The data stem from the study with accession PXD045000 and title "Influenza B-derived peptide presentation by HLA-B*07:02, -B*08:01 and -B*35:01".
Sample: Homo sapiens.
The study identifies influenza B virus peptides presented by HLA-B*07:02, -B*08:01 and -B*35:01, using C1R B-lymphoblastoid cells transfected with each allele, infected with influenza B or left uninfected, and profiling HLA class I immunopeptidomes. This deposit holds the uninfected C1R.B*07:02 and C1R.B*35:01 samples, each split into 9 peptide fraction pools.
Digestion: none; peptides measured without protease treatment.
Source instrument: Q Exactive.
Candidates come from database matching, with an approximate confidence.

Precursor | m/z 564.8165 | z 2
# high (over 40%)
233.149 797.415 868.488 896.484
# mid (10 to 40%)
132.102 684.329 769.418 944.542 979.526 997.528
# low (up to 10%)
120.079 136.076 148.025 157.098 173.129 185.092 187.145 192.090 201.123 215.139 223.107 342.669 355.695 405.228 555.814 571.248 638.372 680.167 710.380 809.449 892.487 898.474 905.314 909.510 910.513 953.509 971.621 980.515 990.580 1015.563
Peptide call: SPDDRLLVTL - firm, 99%
Share of listed intensity explained: 80%
Observed mass: 1127.618 Da
Fragment annotation: y1 132.102, a2 157.098, int. VT-CO 173.129, b2 185.092, int. VT 201.123, y2-H2O 215.139, y2 233.149, b6++ 342.669, p-H2O++ 555.814, b5 571.248, b6 684.329, int. PDDRLL 710.380, a7 769.418, b7 797.415, a8 868.488, b8 896.484, y8 944.542, b9-H2O 979.526, b9 997.528